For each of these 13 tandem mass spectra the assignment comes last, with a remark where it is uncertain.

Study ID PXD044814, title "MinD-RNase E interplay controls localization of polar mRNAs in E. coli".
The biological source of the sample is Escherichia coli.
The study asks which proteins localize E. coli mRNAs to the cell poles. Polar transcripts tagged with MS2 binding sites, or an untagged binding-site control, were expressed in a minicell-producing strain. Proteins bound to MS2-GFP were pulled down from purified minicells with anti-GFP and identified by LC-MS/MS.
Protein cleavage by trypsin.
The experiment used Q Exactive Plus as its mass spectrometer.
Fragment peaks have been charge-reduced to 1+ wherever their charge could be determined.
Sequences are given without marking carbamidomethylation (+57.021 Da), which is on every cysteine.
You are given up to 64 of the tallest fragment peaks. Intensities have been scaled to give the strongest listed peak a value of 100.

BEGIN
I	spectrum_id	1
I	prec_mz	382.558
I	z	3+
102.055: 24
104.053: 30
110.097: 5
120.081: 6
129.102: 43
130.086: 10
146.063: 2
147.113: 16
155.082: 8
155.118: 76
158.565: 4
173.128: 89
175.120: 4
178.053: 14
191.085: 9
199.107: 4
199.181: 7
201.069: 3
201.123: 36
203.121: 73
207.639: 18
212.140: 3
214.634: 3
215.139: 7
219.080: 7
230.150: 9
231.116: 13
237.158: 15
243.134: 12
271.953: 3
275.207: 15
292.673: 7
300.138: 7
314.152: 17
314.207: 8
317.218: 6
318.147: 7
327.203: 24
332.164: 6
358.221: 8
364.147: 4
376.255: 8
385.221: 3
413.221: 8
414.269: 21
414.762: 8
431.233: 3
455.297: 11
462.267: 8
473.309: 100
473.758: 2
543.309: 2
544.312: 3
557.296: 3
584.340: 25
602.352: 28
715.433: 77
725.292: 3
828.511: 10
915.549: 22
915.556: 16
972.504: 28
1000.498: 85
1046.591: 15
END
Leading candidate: VMSLLEPTKK, confident
Matched intensity: 71% | Source protein: Tryptophan--tRNA ligase (trpS, P67589) | Location: 186-195 | Precursor neutral mass: 1144.652 Da
Assigned peaks:
ion	m/z
y_1	147.113
y_2	275.207
y_3	376.255
y_4	473.309
y_4++	237.158
y_5	602.352
y_6	715.433
y_6++	358.221
y_7	828.511
y_7++	414.762
y_8	915.549
y_9	1046.591
b_2	231.116
b_3	318.147
b_4	431.233
b_5	544.312
y_1-H2O	129.102
y_1-NH3	130.086
y_4-H2O	455.297
y_5-H2O	584.340
y_5-H2O++	292.673
b_3-H2O	300.138
b_4-H2O	413.221
a_2	203.121
int. SL-CO	173.128
int. MS-CO	191.085
int. PT	199.107
int. MS-H2O	201.069
int. SL	201.123
int. TK-H2O	212.140
int. LE-CO	215.139
int. MS	219.080
int. TK	230.150
int. LE	243.134
int. MSL-H2O	314.152
int. SLL	314.207
int. PTK	327.203
int. MSL	332.164
immonium E	102.055
immonium M	104.053

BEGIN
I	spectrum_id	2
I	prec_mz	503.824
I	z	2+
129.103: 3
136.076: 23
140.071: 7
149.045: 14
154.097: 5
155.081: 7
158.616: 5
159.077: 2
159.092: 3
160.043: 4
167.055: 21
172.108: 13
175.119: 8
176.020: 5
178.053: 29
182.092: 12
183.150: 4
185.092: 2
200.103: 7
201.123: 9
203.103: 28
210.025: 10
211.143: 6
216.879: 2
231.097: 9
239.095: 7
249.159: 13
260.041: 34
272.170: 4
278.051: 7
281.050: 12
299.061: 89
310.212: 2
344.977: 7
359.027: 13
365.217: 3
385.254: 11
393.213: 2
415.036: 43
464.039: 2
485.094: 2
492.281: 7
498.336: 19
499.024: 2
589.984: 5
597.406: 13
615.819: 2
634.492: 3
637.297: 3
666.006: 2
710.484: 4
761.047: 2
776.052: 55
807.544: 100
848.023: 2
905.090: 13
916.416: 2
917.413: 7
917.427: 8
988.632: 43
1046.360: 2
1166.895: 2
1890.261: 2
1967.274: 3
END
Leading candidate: QAPLVLIPR, confident
Matched intensity: 26% | Source protein: Penicillin-binding protein activator LpoA (lpoA, P45464) | Location: 443-451 | Precursor neutral mass: 1005.633 Da
Assigned peaks:
ion	m/z
y_1	175.119
y_2	272.170
y_3	385.254
y_4	498.336
y_5	597.406
y_6	710.484
y_7	807.544
b_2	200.103
b_2-H2O	182.092
b_4-NH3	393.213
b_5-NH3	492.281
a_2	172.108
int. PLV	310.212

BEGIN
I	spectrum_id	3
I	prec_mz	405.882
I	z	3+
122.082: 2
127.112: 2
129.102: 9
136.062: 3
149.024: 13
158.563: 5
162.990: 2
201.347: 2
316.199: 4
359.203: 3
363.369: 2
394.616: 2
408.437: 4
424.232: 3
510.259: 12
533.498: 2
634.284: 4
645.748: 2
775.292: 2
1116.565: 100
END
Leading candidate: VPGDSEVKQTR, probable
Matched intensity: 66% | Source protein: Protein translocase subunit SecD (secD, P0AG91) | Location: 298-308 | Precursor neutral mass: 1214.624 Da
Assigned peaks:
ion	m/z
y_5++	316.199
y_7++	424.232
y_9++	510.259
y_10	1116.565

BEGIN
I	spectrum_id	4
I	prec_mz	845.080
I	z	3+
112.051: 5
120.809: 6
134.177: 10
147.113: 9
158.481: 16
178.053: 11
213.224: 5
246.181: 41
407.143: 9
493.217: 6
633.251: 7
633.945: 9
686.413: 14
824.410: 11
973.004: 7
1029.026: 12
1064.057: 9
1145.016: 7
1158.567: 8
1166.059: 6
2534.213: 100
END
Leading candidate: M[Oxidation]AGMAIDGKDKGEAENEAKPIDVK, unlikely or MAGM[Oxidation]AIDGKDKGEAENEAKPIDVK, unlikely
The peaks do not settle the modification site.
Precursor neutral mass: 2532.218 Da
Assigned peaks (first sequence):
ion	m/z
y_1	147.113
y_2	246.181
y_20++	1064.057
b_4	407.143

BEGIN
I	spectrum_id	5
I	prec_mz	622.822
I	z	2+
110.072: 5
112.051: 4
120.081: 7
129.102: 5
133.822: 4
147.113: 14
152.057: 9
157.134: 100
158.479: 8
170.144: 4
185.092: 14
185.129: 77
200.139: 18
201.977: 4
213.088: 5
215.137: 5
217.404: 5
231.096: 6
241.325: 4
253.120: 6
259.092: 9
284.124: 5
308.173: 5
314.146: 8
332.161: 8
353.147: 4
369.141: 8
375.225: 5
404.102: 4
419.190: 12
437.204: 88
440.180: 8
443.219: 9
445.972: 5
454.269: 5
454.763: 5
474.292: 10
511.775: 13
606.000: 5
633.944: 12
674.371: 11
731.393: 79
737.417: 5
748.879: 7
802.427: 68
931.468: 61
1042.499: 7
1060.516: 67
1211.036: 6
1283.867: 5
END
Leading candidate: ALEEAGAEVEVK, confident
Matched intensity: 62% | Source protein: Large ribosomal subunit protein bL12 (rplL, P0A7K4) | Location: 110-121 | Precursor neutral mass: 1243.629 Da
Assigned peaks:
ion	m/z
y_1	147.113
y_3	375.225
y_4	474.292
y_6	674.371
y_7	731.393
y_8	802.427
y_9	931.468
y_10	1060.516
b_2	185.129
b_4	443.219
y_1-H2O	129.102
y_10-H2O	1042.499
a_2	157.134
int. EE-CO	231.096
int. EE	259.092

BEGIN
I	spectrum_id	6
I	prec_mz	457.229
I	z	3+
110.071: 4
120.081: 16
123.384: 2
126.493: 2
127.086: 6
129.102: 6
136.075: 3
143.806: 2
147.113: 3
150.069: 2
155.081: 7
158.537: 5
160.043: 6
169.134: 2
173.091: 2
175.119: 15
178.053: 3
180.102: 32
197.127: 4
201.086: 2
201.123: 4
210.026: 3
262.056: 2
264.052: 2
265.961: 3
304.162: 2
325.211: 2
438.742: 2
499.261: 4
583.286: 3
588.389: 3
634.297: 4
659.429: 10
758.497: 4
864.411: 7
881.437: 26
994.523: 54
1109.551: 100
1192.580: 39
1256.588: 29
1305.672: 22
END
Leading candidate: LM[Oxidation]DLGCYRGLR, confident
Matched intensity: 53% | Source protein: Small ribosomal subunit protein uS13 (rpsM, P0A7T1) | Location: 80-90 | Precursor neutral mass: 1368.665 Da
Assigned peaks:
ion	m/z
y_1	175.119
y_7	881.437
y_8	994.523
y_9	1109.551
y_10	1256.588
y_7-NH3	864.411
b_2-CH4SO	197.127
immonium Y	136.075

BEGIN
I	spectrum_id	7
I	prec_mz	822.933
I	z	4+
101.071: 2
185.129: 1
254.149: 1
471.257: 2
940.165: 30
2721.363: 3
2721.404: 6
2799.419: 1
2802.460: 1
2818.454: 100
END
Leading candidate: LAQSAPPYGNTIARQPVSASDFALQFTPGKR, possible
Precursor neutral mass: 3287.703 Da
Assigned peaks:
ion	m/z
y_25	2721.404
y_26	2818.454
y_26+++	940.165
b_2	185.129
b_5	471.257
immonium Q	101.071

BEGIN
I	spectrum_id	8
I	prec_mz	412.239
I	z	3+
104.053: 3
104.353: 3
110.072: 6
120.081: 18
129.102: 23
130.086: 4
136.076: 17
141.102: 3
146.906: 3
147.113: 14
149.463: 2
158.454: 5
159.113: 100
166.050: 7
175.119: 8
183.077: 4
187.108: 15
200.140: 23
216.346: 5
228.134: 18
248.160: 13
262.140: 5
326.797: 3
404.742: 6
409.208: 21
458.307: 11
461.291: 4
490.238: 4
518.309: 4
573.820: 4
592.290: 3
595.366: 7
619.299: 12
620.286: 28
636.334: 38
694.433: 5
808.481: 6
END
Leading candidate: AQNLNVHLIGR, probable
Matched intensity: 14% | Source protein: tRNA/tmRNA (uracil-C(5))-methyltransferase (trmA, Q8X723) | Location: 145-155 | Precursor neutral mass: 1233.695 Da
Assigned peaks:
ion	m/z
y_1	175.119
y_4	458.307
y_5	595.366
y_6	694.433
y_7	808.481
y_7++	404.742
y_8++	461.291
y_9++	518.309
y_10-NH3++	573.820
b_2-NH3	183.077
immonium H	110.072

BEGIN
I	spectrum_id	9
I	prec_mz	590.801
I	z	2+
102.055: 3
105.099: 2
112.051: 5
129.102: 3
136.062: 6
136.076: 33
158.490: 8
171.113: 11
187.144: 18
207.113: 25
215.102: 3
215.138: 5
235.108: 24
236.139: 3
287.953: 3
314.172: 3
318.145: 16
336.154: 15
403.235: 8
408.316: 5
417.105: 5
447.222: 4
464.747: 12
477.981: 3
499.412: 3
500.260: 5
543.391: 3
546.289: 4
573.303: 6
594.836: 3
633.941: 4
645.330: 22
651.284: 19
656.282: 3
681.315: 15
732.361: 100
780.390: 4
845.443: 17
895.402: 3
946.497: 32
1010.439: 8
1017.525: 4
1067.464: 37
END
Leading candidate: YATLSGTNTPR, confident
Matched intensity: 64% | Source protein: Dipeptidyl carboxypeptidase (dcp, P24171) | Location: 485-495 | Precursor neutral mass: 1179.587 Da
Assigned peaks:
ion	m/z
y_6	645.330
y_7	732.361
y_8	845.443
y_9	946.497
y_10	1017.525
b_2	235.108
b_3	336.154
y_9-H2O++	464.747
y_10-H2O++	500.260
b_3-H2O	318.145
a_2	207.113
int. TL-CO	187.144
int. TL	215.138
immonium Y	136.076

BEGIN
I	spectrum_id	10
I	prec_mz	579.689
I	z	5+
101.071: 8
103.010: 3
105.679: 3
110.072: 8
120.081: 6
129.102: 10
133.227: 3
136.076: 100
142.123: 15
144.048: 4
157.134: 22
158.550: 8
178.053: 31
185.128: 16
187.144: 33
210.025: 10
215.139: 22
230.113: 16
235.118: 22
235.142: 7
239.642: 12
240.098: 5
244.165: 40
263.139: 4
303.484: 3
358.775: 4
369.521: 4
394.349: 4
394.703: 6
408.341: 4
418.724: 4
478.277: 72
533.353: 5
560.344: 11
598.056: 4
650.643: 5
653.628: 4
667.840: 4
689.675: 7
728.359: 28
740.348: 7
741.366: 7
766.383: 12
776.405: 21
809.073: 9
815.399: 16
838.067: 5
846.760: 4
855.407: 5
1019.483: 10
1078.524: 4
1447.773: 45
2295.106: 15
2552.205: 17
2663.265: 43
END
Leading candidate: LTQEQLDNFRQEVHGNGLSSYPHPK, probable
Matched intensity: 56% | Source protein: Pyruvate dehydrogenase E1 component (aceE, P0AFG9) | Location: 158-182 | Precursor neutral mass: 2893.409 Da
Assigned peaks:
ion	m/z
y_2	244.165
y_4	478.277
y_4++	239.642
y_7	815.399
y_18+++	689.675
y_20	2295.106
y_22	2552.205
b_2	215.139
y_1-H2O	129.102
y_23-NH3	2663.265
a_2	187.144
int. TQ	230.113
int. PH	235.118
immonium Q	101.071
immonium H	110.072
immonium F	120.081
immonium Y	136.076

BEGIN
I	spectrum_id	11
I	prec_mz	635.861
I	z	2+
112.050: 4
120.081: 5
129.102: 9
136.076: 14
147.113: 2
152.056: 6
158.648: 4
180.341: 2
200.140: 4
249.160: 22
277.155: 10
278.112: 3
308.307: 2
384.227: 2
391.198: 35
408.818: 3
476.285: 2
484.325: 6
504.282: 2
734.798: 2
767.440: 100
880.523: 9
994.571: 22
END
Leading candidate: LYNLPADVLPR, probable
Matched intensity: 84% | Source protein: Intermembrane phospholipid transport system binding protein MlaB (mlaB, P64602) | Location: 87-97 | Precursor neutral mass: 1269.707 Da
Assigned peaks:
ion	m/z
y_4	484.325
y_7	767.440
y_7++	384.227
y_8	880.523
y_9	994.571
b_2	277.155
b_3	391.198
b_4	504.282
a_2	249.160
a_4	476.285
int. YN	278.112
immonium Y	136.076

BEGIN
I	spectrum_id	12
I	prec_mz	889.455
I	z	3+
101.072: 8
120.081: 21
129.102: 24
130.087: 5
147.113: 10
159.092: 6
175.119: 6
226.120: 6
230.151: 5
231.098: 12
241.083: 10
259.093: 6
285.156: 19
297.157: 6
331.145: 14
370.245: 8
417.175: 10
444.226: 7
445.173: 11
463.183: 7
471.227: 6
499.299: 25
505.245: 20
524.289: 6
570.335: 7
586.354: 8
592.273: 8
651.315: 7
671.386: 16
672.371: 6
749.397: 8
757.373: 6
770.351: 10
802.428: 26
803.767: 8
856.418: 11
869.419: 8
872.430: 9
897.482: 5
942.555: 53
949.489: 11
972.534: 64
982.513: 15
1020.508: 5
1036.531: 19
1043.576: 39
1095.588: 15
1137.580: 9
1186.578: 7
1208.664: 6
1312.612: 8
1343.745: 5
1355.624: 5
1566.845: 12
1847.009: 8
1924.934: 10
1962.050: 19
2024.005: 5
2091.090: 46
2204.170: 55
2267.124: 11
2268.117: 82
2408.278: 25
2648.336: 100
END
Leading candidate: EEGFIEDFKVEGDTKPELELTLK, probable
Matched intensity: 38% | Source protein: Small ribosomal subunit protein uS8 (rpsH, P0A7W9) | Location: 42-64 | Precursor neutral mass: 2665.343 Da
Assigned peaks:
ion	m/z
y_1	147.113
y_8	942.555
y_10++	586.354
y_12	1343.745
y_12++	672.371
y_16	1847.009
y_17	1962.050
y_18	2091.090
y_19	2204.170
y_21	2408.278
b_2	259.093
b_4	463.183
y_1-H2O	129.102
y_1-NH3	130.087
y_17-H2O++	972.534
b_2-H2O	241.083
b_4-H2O	445.173
a_2	231.098
immonium F	120.081

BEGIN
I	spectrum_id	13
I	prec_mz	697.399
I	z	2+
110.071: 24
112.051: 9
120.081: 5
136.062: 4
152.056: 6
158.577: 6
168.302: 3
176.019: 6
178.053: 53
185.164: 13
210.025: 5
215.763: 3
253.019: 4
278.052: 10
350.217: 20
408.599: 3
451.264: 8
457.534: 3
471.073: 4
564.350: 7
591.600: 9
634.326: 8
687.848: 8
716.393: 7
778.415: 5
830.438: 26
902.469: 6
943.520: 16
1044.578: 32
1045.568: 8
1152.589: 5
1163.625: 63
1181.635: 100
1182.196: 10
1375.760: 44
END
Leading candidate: LVHTLNGSGLAVGR, probable
Matched intensity: 60% | Source protein: Serine--tRNA ligase (serS, P0A8L3) | Location: 384-397 | Precursor neutral mass: 1392.783 Da
Assigned peaks:
ion	m/z
y_8	716.393
y_9	830.438
y_10	943.520
y_11	1044.578
y_12	1181.635
b_3	350.217
b_4	451.264
b_5	564.350
y_12-H2O	1163.625
b_11-H2O	1045.568
a_2	185.164
immonium H	110.071